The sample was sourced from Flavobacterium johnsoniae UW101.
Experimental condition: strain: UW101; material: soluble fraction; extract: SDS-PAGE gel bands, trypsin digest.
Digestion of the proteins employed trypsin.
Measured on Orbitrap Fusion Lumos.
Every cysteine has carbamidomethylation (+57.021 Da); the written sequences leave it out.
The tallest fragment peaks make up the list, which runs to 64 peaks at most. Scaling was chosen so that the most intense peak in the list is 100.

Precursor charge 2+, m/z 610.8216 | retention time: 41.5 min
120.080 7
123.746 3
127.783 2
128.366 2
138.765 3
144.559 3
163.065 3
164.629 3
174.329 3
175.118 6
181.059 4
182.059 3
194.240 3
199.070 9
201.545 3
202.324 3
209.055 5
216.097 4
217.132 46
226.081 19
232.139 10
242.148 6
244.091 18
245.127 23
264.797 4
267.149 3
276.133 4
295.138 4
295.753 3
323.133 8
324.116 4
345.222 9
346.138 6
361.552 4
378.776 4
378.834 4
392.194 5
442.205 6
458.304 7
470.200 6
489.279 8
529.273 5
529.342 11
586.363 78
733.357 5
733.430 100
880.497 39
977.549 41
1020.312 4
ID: ENPFFGALIGR
Confidence in the match: confident, 99%
Alternative assignments: none
PTMs: none
Elemental formula: C57H85N15O15
Intensity explained: 82%
From protein: Aldose 1-epimerase (Fjoh_1122, A5FKW4)
Location: 106-116
Taxon: Flavobacterium johnsoniae
Order taken from the database: E1-N2
Ions assigned: 120.080 -> F immonium | 175.118 -> y1 | 216.097 -> a2 | 217.132 -> int(PF-CO) | 226.081 -> b2-H2O | 232.139 -> y2 | 242.148 -> int(GAL) | 244.091 -> b2 | 245.127 -> int(PF) | 276.133 -> int(FGA) | 323.133 -> b3-H2O | 324.116 -> b3-NH3 | 345.222 -> y3 | 392.194 -> int(PFF) | 458.304 -> y4 | 470.200 -> b4-H2O | 489.279 -> y9++ | 529.342 -> y5 | 586.363 -> y6 | 733.430 -> y7 | 880.497 -> y8 | 977.549 -> y9